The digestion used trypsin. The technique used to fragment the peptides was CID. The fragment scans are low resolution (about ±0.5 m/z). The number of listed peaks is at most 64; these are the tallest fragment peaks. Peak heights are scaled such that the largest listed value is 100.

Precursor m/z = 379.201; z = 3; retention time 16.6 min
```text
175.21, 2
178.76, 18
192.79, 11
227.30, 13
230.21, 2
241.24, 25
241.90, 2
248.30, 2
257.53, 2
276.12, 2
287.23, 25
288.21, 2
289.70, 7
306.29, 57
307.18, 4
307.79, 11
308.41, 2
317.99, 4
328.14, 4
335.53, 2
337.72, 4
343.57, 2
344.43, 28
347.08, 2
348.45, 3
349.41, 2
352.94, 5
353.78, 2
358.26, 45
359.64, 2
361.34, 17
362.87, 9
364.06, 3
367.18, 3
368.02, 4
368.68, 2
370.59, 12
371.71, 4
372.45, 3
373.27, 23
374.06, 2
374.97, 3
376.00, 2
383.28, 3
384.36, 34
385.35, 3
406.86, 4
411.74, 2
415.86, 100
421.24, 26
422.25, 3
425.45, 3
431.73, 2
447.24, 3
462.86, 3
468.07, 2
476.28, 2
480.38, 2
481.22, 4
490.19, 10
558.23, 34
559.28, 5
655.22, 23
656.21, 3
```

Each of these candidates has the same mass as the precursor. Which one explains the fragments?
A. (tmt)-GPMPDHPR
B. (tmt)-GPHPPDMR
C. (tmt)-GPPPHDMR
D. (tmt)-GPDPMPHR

C; (tmt)-GPPPHDMR. b and y ions with a match: 5 for A, 10 for B, 12 for C and 5 for D.

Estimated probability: 0.99
Marked peaks:
175.21 y1
192.79 b2 2+
241.24 b3 2+
287.23 b1
306.29 y2
358.26 b5 2+
373.27 p-H2O 3+
384.36 b2
385.35 b2 isotope
415.86 b6 2+
421.24 y3
422.25 y3 isotope
558.23 y4
559.28 y4 isotope
655.22 y5
656.21 y5 isotope